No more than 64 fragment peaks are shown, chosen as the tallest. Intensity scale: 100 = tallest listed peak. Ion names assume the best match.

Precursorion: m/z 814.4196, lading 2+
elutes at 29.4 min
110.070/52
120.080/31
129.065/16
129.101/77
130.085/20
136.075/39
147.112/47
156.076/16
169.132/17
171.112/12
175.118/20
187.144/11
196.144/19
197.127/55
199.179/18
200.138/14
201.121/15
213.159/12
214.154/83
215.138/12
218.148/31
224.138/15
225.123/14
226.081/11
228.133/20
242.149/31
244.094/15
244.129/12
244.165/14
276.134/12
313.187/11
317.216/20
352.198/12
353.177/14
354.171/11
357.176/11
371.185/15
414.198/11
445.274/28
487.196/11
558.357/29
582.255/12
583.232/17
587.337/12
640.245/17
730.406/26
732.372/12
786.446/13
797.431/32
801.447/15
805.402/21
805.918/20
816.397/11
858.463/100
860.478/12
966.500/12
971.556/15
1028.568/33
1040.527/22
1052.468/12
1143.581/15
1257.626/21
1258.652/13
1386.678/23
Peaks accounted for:
129.065,int GA
129.101,y1-H2O
130.085,y1-NH3
147.112,y1
171.112,int GI
200.138,y2-H2O
201.121,y2-NH3
214.154,a2
218.148,y2
224.138,b2-H2O
225.123,b2-NH3
226.081,int EN-H2O
228.133,int GIG
242.149,b2
244.094,int EN
317.216,y3
353.177,b3-H2O
357.176,int IEN
445.274,y5
558.357,y6
583.232,b5-NH3
730.406,y8
801.447,y9
805.402,precursor-H2O++
858.463,y10
1028.568,y12
1257.626,y14
1386.678,y15
Likeliest peptide: QIENDGIGAGDIGAVAK - 0.99
Modifications: none | Elemental formula: C68H114N20O26 | Bond coverage: 11 of 16 | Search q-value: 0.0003 | Precursor neutral mass: 1626.825 Da

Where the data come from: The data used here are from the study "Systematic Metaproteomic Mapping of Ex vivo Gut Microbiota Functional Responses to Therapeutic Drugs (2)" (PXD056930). Sample conditions: organism: human gut metagenome; material: feces (ex vivo cultured gut microbiota). The peptides come from proteins digested with trypsin. Acquisition details: instrument Orbitrap Exploris 480, fragmentation HCD.